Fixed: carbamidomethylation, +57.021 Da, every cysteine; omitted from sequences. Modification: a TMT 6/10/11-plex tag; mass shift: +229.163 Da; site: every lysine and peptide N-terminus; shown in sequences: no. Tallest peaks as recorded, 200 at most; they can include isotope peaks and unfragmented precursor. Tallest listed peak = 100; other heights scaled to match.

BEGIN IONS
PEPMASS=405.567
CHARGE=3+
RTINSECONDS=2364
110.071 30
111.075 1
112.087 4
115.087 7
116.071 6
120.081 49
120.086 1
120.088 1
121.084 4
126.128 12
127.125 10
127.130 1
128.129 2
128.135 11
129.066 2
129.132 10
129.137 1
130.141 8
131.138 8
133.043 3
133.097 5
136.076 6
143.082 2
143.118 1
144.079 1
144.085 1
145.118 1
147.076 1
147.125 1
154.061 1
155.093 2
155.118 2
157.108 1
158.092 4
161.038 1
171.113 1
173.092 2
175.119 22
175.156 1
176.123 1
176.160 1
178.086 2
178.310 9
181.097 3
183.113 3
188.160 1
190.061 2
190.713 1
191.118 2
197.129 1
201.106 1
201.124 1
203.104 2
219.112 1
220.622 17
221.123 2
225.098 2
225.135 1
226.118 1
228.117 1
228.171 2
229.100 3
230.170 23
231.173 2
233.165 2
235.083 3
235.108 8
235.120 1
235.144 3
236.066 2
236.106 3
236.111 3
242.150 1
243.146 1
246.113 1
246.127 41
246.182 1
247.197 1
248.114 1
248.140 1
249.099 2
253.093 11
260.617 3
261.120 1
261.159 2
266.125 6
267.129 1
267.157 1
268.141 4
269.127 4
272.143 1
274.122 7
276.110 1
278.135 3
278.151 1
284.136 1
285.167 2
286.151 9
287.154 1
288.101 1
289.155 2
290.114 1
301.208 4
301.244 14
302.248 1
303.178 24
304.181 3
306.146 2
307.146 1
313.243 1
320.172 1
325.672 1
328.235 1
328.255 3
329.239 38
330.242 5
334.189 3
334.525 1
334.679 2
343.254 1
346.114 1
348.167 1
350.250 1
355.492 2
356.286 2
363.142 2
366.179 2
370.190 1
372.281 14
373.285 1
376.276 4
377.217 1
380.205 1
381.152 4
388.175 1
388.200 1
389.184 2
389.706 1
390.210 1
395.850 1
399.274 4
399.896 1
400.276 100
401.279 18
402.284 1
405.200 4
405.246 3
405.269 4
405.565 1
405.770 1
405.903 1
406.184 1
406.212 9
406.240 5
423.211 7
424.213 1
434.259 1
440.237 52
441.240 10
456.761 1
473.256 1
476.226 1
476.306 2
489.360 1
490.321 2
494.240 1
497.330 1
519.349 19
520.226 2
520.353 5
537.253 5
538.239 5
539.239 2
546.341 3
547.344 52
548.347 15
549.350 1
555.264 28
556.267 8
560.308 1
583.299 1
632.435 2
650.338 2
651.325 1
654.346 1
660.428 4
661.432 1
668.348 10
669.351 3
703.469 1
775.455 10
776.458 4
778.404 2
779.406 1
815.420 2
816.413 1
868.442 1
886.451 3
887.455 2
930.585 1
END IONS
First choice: VAFLDHQR
P(correct): 99%
Molecular formula: C52[13C]4H88N15[15N]O14 | Calculated mass: 1213.6770 Da | Matched intensity: 73% | Observed mass: 1213.679 Da
Explained peaks: 175.12 y_1; 303.18 y_2; 440.24 y_3; 220.62 y_3 2+; 555.26 y_4; 278.14 y_4 2+; 668.35 y_5; 334.68 y_5 2+; 815.42 y_6; 886.45 y_7; 329.24 b_1; 400.28 b_2; 547.34 b_3; 660.43 b_4; 775.46 b_5; 456.76 b_6 2+; 157.11 y_1-H2O; 158.09 y_1-NH3; 285.17 y_2-H2O; 286.15 y_2-NH3; 423.21 y_3-NH3; 537.25 y_4-H2O; 538.24 y_4-NH3; 269.13 y_4-H2O 2+; 650.34 y_5-H2O; 651.33 y_5-NH3; 325.67 y_5-H2O 2+; 868.44 y_7-H2O; 301.24 a_1; 372.28 a_2; 519.35 a_3; 632.44 a_4; 405.57 precursor 3+; 191.12 int. AF-CO; 219.11 int. AF; 225.10 int. DH-CO; 233.17 int. FL-CO; 253.09 int. DH; 261.16 int. FL; 266.13 int. HQ; 366.18 int. LDH; 381.15 int. DHQ; 110.07 imm(H); 112.09 imm(R-NH3); 120.08 imm(F); 230.17 intact tag; 126.13 tag reporter; 127.13 tag reporter; 127.13 tag reporter; 128.13 tag reporter; 128.14 tag reporter; 129.13 tag reporter; 129.14 tag reporter; 130.14 tag reporter; 131.14 tag reporter; 111.08 imm(H) iso1; 121.08 imm(F) iso1; 176.12 y_1 iso1; 221.12 y_3 2+ iso1; 231.17 intact tag iso1; 267.13 int. HQ iso1; 287.15 y_2-NH3 iso1; 302.25 a_1 iso1; 304.18 y_2 iso1; 330.24 b_1 iso1; 373.29 a_2 iso1; 401.28 b_2 iso1; 402.28 b_2 iso2; 405.90 precursor 3+ iso1; 424.21 y_3-NH3 iso1; 441.24 y_3 iso1; 520.35 a_3 iso1; 539.24 y_4-NH3 iso1; 548.35 b_3 iso1; 549.35 b_3 iso2; 556.27 y_4 iso1; 661.43 b_4 iso1; 669.35 y_5 iso1; 776.46 b_5 iso1; 887.46 y_7 iso1

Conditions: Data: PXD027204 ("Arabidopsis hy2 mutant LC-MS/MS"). Source organism: Arabidopsis thaliana. Sample conditions: strain: Col-4; material: seedlings; genotype: wild type; medium: half-strength Murashige and Skoog, 1% sucrose, agar; fraction: 5. The protease used was trypsin. MS2 spectra: HCD, acquired on Orbitrap Fusion Lumos.